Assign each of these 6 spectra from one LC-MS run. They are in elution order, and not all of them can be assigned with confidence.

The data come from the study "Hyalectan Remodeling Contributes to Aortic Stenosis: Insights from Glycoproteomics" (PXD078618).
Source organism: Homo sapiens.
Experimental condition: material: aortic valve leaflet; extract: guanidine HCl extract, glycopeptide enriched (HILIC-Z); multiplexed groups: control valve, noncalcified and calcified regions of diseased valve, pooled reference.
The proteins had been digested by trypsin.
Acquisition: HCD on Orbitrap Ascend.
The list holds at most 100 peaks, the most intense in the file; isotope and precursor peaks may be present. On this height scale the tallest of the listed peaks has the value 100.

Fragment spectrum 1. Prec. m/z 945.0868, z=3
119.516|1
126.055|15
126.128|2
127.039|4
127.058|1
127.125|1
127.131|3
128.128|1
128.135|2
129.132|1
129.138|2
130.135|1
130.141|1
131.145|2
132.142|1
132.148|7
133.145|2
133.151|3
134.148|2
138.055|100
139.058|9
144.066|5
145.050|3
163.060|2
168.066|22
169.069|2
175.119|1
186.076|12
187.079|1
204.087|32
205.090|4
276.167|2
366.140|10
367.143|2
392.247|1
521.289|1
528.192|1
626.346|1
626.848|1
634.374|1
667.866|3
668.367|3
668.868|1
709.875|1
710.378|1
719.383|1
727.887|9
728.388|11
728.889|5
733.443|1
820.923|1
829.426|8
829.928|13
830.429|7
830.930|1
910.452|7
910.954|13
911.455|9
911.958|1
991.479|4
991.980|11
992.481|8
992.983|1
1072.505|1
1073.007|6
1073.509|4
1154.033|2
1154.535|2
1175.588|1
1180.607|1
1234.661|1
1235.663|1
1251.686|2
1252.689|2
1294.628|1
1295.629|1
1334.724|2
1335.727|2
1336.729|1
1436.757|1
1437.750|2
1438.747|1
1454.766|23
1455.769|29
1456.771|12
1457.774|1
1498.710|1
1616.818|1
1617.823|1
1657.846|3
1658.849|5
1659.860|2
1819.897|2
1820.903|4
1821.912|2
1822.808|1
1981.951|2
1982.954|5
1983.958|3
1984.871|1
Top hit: not identified

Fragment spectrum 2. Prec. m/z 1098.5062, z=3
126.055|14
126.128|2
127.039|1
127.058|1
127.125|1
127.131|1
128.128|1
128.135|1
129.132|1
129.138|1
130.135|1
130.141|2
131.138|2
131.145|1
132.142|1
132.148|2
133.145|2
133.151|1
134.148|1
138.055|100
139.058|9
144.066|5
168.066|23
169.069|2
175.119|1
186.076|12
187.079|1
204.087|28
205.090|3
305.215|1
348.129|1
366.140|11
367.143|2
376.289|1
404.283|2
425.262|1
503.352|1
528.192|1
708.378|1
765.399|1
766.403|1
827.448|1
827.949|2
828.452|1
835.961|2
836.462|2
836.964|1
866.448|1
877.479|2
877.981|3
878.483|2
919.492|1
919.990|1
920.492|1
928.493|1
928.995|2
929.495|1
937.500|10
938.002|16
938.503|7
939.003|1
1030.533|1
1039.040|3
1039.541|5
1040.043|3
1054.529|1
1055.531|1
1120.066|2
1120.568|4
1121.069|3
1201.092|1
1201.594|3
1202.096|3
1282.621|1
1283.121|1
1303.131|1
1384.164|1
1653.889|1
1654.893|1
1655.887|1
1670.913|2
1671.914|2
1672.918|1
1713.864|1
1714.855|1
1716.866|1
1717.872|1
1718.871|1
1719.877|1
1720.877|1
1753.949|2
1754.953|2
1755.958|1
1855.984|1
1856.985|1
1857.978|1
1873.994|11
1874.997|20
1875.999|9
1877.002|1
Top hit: (tmtpro)-VVN(HexNAc4Hex5)STTGPGEHLR, probability 90%
Modifications: a TMTpro tag on the N-terminus and an N-glycan of composition HexNAc4Hex5 on N3
Error: +2.4 ppm
Taxon: Homo sapiens
Peak labels: 126.128: reporter; 127.125: reporter; 127.131: reporter; 128.128: reporter; 128.135: reporter; 129.132: reporter; 129.138: reporter; 130.135: reporter; 130.141: reporter; 131.138: reporter; 131.145: reporter; 132.142: reporter; 132.148: reporter; 133.145: reporter; 133.151: reporter; 134.148: reporter; 138.055: HexNAc fragment; 139.058: HexNAc fragment iso1; 144.066: HexNAc fragment; 168.066: HexNAc-2H2O; 169.069: HexNAc-2H2O iso1; 186.076: HexNAc-H2O; 187.079: HexNAc-H2O iso1; 204.087: HexNAc; 205.090: HexNAc iso1; 305.215: cleaved tag; 366.140: HexHexNAc; 367.143: HexHexNAc iso1; 404.283: b1; 425.262: y3; 765.399: y7; 766.403: y7 iso1; 835.961: Y0++; 836.462: Y0++ iso1; 836.964: Y0++ iso2; 937.500: Y1++; 938.002: Y1++ iso1; 938.503: Y1++ iso2; 939.003: Y1++ iso3; 1039.040: Y2++; 1039.541: Y2++ iso1; 1040.043: Y2++ iso2; 1120.066: Y3++; 1120.568: Y3++ iso1; 1121.069: Y3++ iso2; 1201.092: Y4++; 1201.594: Y4++ iso1; 1202.096: Y4++ iso2; 1670.913: Y0; 1671.914: Y0 iso1; 1672.918: Y0 iso2; 1873.994: Y1; 1874.997: Y1 iso1; 1875.999: Y1 iso2; 1877.002: Y1 iso3

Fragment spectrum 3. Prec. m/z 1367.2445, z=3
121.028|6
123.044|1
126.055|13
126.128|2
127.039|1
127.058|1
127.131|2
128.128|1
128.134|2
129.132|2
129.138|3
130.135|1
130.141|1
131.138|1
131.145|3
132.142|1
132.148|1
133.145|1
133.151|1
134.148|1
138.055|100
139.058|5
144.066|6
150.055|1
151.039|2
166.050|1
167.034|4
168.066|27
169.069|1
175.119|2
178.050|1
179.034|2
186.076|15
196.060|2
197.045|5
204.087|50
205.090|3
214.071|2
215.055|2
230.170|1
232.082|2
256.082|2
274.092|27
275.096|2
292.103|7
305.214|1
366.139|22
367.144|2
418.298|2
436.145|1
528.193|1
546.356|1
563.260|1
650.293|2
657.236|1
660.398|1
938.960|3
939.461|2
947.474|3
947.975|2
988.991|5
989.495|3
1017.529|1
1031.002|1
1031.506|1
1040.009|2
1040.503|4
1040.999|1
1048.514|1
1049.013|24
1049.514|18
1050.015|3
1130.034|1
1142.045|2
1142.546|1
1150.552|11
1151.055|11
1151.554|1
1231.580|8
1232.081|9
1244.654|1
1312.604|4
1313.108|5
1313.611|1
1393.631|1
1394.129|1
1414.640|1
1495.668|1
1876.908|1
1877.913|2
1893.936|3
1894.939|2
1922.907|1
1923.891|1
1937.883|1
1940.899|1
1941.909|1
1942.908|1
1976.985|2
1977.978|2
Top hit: (tmtpro)-LQNNENN(HexNAc4Hex5NeuAc2)ISC(cam)VER via the M+1 peak, probability 90%
Modifications: a TMTpro tag on the N-terminus, an N-glycan of composition HexNAc4Hex5NeuAc2 on N7 and carbamidomethylation on C10
Peak labels: 126.128: reporter; 127.131: reporter; 128.128: reporter; 128.134: reporter; 129.132: reporter; 129.138: reporter; 130.135: reporter; 130.141: reporter; 131.138: reporter; 131.145: reporter; 132.142: reporter; 132.148: reporter; 133.145: reporter; 133.151: reporter; 134.148: reporter; 138.055: HexNAc fragment; 139.058: HexNAc fragment iso1; 144.066: HexNAc fragment; 168.066: HexNAc-2H2O; 169.069: HexNAc-2H2O iso1; 175.119: y1; 186.076: HexNAc-H2O; 204.087: HexNAc; 205.090: HexNAc iso1; 274.092: NeuAc-H2O; 275.096: NeuAc-H2O iso1; 292.103: NeuAc; 305.214: cleaved tag; 366.139: HexHexNAc; 367.144: HexHexNAc iso1; 418.298: b1; 528.193: Hex2HexNAc; 650.293: y5; 657.236: HexHexNAcNeuAc; 947.474: Y0++; 947.975: Y0++ iso1; 1049.013: Y1++; 1049.514: Y1++ iso1; 1050.015: Y1++ iso2; 1150.552: Y2++; 1151.055: Y2++ iso1; 1151.554: Y2++ iso2; 1231.580: Y3++; 1232.081: Y3++ iso1; 1312.604: Y4++; 1313.108: Y4++ iso1; 1313.611: Y4++ iso2; 1393.631: Y5++; 1394.129: Y5++ iso1; 1893.936: Y0; 1894.939: Y0 iso1

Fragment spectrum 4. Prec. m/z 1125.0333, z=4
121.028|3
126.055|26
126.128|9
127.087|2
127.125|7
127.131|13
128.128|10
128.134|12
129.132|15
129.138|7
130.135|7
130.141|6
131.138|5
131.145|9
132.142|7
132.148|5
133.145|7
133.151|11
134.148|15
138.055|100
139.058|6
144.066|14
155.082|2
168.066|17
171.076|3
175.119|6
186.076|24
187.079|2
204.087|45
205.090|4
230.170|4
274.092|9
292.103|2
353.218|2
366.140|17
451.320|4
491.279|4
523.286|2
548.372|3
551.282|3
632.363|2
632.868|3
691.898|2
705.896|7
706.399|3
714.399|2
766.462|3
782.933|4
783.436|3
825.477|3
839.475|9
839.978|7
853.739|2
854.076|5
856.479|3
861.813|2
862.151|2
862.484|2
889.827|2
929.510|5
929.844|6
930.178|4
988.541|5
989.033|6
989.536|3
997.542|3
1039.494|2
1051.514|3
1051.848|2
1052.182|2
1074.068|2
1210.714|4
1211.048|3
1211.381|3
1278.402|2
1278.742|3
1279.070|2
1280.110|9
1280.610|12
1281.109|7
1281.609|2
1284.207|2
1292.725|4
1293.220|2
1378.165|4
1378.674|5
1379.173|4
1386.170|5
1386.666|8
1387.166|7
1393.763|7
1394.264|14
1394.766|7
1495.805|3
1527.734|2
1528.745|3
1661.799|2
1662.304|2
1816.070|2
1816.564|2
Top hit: (tmtpro)-GK(tmtpro)EGHFYYN(HexNAc4Hex5NeuAc1)ISEVK(tmtpro), probability 90%
Modifications: a TMTpro tag on the N-terminus, a TMTpro tag on K2, an N-glycan of composition HexNAc4Hex5NeuAc1 on N9 and a TMTpro tag on K14
Error: -1.0 ppm
Taxon: Homo sapiens
Peak labels: 126.128: reporter; 127.125: reporter; 127.131: reporter; 128.128: reporter; 128.134: reporter; 129.132: reporter; 129.138: reporter; 130.135: reporter; 130.141: reporter; 131.138: reporter; 131.145: reporter; 132.142: reporter; 132.148: reporter; 133.145: reporter; 133.151: reporter; 134.148: reporter; 138.055: HexNAc fragment; 139.058: HexNAc fragment iso1; 144.066: HexNAc fragment; 168.066: HexNAc-2H2O; 186.076: HexNAc-H2O; 187.079: HexNAc-H2O iso1; 204.087: HexNAc; 205.090: HexNAc iso1; 274.092: NeuAc-H2O; 292.103: NeuAc; 366.140: HexHexNAc; 451.320: y1; 632.868: b6++; 714.399: b7++; 766.462: y4; 861.813: Y0+++; 862.151: Y0+++ iso1; 862.484: Y0+++ iso2; 929.510: Y1+++; 929.844: Y1+++ iso1; 930.178: Y1+++ iso2; 1393.763: Y1++; 1394.264: Y1++ iso1; 1394.766: Y1++ iso2

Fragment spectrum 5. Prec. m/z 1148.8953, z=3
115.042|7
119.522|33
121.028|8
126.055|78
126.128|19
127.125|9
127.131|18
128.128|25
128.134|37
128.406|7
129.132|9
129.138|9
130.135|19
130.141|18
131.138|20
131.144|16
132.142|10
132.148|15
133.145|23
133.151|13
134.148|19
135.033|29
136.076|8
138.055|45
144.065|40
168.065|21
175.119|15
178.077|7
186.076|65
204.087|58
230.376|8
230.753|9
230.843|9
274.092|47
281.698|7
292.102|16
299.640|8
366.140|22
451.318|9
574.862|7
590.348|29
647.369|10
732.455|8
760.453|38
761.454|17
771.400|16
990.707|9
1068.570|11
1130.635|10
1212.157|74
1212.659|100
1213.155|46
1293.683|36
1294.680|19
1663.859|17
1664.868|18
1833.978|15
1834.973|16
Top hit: no reliable match

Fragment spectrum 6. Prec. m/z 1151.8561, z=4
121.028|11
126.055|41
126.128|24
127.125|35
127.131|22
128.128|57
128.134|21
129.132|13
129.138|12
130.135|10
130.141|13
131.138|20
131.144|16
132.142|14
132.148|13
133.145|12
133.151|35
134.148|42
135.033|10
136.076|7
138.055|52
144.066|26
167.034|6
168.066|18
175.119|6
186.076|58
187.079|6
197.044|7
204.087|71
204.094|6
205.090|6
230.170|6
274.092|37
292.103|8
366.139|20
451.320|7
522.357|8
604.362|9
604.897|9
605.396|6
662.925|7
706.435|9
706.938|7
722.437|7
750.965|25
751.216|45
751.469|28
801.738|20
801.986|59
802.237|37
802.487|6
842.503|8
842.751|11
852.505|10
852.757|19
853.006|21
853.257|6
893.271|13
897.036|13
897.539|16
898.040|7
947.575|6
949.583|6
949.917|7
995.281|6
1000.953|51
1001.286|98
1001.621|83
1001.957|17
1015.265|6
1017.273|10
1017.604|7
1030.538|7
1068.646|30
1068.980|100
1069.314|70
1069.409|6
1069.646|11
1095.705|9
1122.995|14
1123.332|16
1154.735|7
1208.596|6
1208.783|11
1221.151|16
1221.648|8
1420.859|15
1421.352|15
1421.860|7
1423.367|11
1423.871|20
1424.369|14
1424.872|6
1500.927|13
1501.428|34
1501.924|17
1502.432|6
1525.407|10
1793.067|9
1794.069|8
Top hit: (tmtpro)-K(tmtpro)SATVIPEIEGIK(tmtpro)AEAK(tmtpro) + O-linked sugar of composition HexNAc2Hex2NeuAc3 (+1603.551 Da) (site open), probability 90%
Peak labels: 126.128: reporter; 127.125: reporter; 127.131: reporter; 128.128: reporter; 128.134: reporter; 129.132: reporter; 129.138: reporter; 130.135: reporter; 130.141: reporter; 131.138: reporter; 131.144: reporter; 132.142: reporter; 132.148: reporter; 133.145: reporter; 133.151: reporter; 134.148: reporter; 138.055: HexNAc fragment; 144.066: HexNAc fragment; 168.066: HexNAc-2H2O; 186.076: HexNAc-H2O; 187.079: HexNAc-H2O iso1; 204.087: HexNAc; 205.090: HexNAc iso1; 274.092: NeuAc-H2O; 292.103: NeuAc; 366.139: HexHexNAc; 451.320: y1; 522.357: y2; 604.897: b6++; 605.396: b6++ iso1; 662.925: y7++; 722.437: y4; 750.965: Y0++++; 751.216: Y0++++ iso1; 751.469: Y0++++ iso2; 801.738: Y1++++; 801.986: Y1++++ iso1; 802.237: Y1++++ iso2; 802.487: Y1++++ iso3; 897.036: y11++; 897.539: y11++ iso1; 898.040: y11++ iso2; 1000.953: Y0+++; 1001.286: Y0+++ iso1; 1001.621: Y0+++ iso2; 1001.957: Y0+++ iso3; 1068.646: Y1+++; 1068.980: Y1+++ iso1; 1069.314: Y1+++ iso2; 1069.646: Y1+++ iso3; 1095.705: b5; 1154.735: y5; 1208.783: b6; 1500.927: Y0++; 1501.428: Y0++ iso1; 1501.924: Y0++ iso2; 1502.432: Y0++ iso3; 1793.067: y11; 1794.069: y11 iso1